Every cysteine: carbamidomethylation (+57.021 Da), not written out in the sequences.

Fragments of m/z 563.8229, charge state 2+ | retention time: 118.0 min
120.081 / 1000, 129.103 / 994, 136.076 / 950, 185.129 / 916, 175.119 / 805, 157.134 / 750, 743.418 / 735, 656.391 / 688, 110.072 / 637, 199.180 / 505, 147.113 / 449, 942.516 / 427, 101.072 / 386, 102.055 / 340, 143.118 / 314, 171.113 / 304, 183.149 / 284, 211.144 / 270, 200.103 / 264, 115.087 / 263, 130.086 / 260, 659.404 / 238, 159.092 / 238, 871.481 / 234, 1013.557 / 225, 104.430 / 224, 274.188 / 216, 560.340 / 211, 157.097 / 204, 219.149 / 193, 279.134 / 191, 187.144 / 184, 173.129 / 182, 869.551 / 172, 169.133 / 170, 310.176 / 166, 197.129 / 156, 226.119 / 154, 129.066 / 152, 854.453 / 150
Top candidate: IAAQSPVWVR - very strong
Elemental formula: C52H83N15O13
Mass error: +1.6 ppm
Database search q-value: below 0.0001
Protein: Probable chorismate pyruvate-lyase (ubiC, Q7WJH0)
Position in protein: 65-74
Species: Bordetella bronchiseptica
Fragment annotation:
101.072 → Imm-Q
157.134 → a2
159.092 → Imm-W
175.119 → y1
185.129 → b2
274.188 → y2
656.391 → y5
743.418 → y6
854.453 → y7-17
871.481 → y7
942.516 → y8
1013.557 → y9

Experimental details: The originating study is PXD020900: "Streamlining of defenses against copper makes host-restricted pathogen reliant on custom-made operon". Sample source (organism): Bordetella bronchiseptica. Conditions of this sample: material: cells; medium: Stainer-Scholte medium. Proteins were proteolysed with trypsin. What were the spectra measured on? Q Exactive.